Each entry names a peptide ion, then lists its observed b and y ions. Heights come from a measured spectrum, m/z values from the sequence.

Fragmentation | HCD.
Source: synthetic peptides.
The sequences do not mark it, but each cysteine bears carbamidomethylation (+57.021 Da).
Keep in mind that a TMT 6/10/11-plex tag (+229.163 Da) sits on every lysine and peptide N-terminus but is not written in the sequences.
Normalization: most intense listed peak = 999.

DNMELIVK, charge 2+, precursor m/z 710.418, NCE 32
345.197 569 b1
376.276 999 y1
459.240 370 b2
475.344 789 y2
588.428 480 y3
590.281 300 b3
701.512 380 y4
719.323 959 b4
830.555 250 y5
832.407 969 b5
945.491 789 b6
961.595 130 y6
1044.560 400 b7
1075.638 220 y7

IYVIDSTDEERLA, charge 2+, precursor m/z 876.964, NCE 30
203.139 70 y2
343.254 999 b1
359.240 290 y3
488.283 450 y4
506.318 569 b2
605.386 579 b3
617.325 669 y5
718.470 320 b4
732.352 40 y6
775.899 390 b11²⁺
832.441 130 b12²⁺
833.497 859 b5
920.432 839 y8
1021.577 40 b7
1035.459 220 y9
1136.604 310 b8
1148.543 220 y10
1247.611 170 y11
1265.646 140 b9
1394.689 70 b10
1410.675 340 y12

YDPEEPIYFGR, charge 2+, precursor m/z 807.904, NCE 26
175.119 40 y1
232.140 20 y2
379.209 20 y3
393.234 110 b1
508.260 999 b2
542.272 20 y4
734.356 70 b4
752.409 210 y6
863.398 210 b5
881.452 80 y7
1073.535 80 b7
1107.547 909 y9
1222.574 80 y10
1236.599 50 b8
1383.667 20 b9
1440.688 30 b10

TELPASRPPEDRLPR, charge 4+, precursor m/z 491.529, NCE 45
175.119 280 y1
193.132 10 y3²⁺
271.182 230 y4²⁺
272.172 230 y2
328.696 230 y5²⁺
331.218 350 b1
385.256 160 y3
441.743 70 y7²⁺
460.260 999 b2
464.257 30 y12³⁺
490.270 130 y8²⁺
492.787 30 b7²⁺
541.357 70 y4
573.345 340 b3
654.361 20 b10²⁺
656.384 20 y5
670.397 20 b4
695.881 30 y12²⁺
711.875 20 b11²⁺
741.434 40 b5
828.466 20 b6
882.479 20 y7
979.532 30 y8

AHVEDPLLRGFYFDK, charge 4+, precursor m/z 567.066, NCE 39
219.637 210 b2²⁺
269.171 60 b3²⁺
301.207 360 b1
319.689 20 y3²⁺
333.692 80 b4²⁺
376.276 310 y1
391.206 140 b5²⁺
438.266 999 b2
439.732 30 b6²⁺
491.303 190 y2
496.274 20 b7²⁺
537.335 80 b3
581.316 20 y7²⁺
637.858 80 y8²⁺
638.371 180 y3
659.377 20 b10²⁺
666.377 40 b4
694.400 80 y9²⁺
732.912 30 b11²⁺
742.927 569 y10²⁺
781.404 140 b5
800.440 70 y11²⁺
801.434 80 y4
814.443 10 b12²⁺
864.962 40 y12²⁺
948.503 20 y5
1005.524 80 y6

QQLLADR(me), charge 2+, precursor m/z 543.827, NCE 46
189.135 999 y1
304.162 40 y2
358.229 320 b1
375.199 60 y3
486.287 539 b2
488.283 60 y4
599.371 270 b3
601.367 50 y5
712.456 80 b4
729.425 50 y6
783.493 20 b5
898.520 30 b6

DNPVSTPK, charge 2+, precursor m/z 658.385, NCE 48
345.197 889 b1
376.276 300 y1
459.240 679 b2
473.328 999 y2
556.293 350 b3
574.376 90 y3
655.361 180 b4
661.408 150 y4
742.393 120 b5
760.477 20 y5
857.529 40 y6